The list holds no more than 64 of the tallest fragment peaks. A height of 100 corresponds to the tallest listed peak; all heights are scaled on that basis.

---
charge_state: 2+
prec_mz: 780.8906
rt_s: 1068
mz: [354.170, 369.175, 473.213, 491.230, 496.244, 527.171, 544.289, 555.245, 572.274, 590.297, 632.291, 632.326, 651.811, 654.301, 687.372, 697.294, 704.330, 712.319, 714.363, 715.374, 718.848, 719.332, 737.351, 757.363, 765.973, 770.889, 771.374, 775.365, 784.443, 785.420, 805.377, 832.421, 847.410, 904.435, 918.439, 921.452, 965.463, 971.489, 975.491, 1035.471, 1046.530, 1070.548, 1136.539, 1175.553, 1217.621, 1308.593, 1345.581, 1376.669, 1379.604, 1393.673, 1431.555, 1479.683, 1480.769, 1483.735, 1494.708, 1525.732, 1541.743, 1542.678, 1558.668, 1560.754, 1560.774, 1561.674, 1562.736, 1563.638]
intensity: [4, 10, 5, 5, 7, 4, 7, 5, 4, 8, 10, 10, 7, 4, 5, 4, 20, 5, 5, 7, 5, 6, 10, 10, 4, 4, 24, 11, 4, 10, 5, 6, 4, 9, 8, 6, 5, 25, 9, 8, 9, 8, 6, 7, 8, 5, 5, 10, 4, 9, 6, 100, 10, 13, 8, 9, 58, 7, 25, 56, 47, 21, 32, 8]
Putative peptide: [+57.0215]-ANTFVGEAAGVDPQK (0.30) / another sequence or form (0.70)
Peak identities:
* 473.213 = b4-H2O
* 491.230 = b4
* 590.297 = b5
* 785.420 = y8
* 847.410 = b8
* 918.439 = b9
* 971.489 = y10
* 1070.548 = y11
* 1217.621 = y12
* 1560.774 = p

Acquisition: Cleaved with trypsin. The experiment used timsTOF Pro as its mass spectrometer.